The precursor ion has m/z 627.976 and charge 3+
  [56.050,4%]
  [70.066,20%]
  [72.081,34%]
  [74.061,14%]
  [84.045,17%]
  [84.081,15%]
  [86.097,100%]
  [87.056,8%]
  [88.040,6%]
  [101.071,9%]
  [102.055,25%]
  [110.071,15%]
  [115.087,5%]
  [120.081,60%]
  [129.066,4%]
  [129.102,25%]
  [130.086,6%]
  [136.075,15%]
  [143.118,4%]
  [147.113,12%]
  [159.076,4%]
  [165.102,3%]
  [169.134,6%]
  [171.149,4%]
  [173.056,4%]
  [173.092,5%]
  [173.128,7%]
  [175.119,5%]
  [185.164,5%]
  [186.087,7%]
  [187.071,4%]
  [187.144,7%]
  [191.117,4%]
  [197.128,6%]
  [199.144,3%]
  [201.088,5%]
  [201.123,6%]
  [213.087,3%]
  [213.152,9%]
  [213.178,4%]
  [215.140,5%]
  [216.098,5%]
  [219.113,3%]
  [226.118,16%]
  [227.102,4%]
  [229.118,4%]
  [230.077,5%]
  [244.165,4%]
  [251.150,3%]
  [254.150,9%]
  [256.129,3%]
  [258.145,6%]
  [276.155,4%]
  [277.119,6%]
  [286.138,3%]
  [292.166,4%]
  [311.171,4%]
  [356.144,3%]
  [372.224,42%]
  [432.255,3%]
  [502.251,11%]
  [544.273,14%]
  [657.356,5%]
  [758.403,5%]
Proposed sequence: YKEVQEAFETLGDPQK (good)
Formula: C84H128N20O29
Theoretical neutral mass: 1880.9156 Da
Matched intensity: 76%
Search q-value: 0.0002
Order not shown by the fragments: Y1-K2, E3-E9, G12-D13, P14-Q15
Explained peaks: immonium P at 70.066, immonium V at 72.081, y1^2 at 74.061, immonium E-H2O at 84.045, immonium K-NH3 at 84.081, immonium L/I at 86.097, immonium D at 88.040, immonium Q at 101.071, immonium E at 102.055, immonium F at 120.081, y1-H2O at 129.102, y1-NH3 at 130.086, immonium Y at 136.075, y1 at 147.113, GD internal at 173.056, EA-CO internal at 173.092, TL-CO internal at 187.144, AF-CO internal at 191.117, TL-H2O internal at 197.128, EA internal at 201.088, EV-CO internal at 201.123, DP internal at 213.087, TL internal at 215.140, AF internal at 219.113, PQ internal at 226.118, EV internal at 229.118, y2-NH3 at 258.145, FE internal at 277.119, LGD internal at 286.138, b2 at 292.166, y3 at 372.224, y5 at 544.273, y6 at 657.356, y7 at 758.403

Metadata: The material is from Fructobacillus tropaeoli. Cell-free extract separated by SEC (Superdex 200) with ICP-MS detection of Se; main peak collected, reduced (DTT), alkylated (iodoacetamide), trypsin digested on filter; nanoLC C18 90 min gradient, Q Exactive HF MS/MS. The digesting enzyme was trypsin. The spectra come from Q Exactive HF, and fragmentation was by HCD.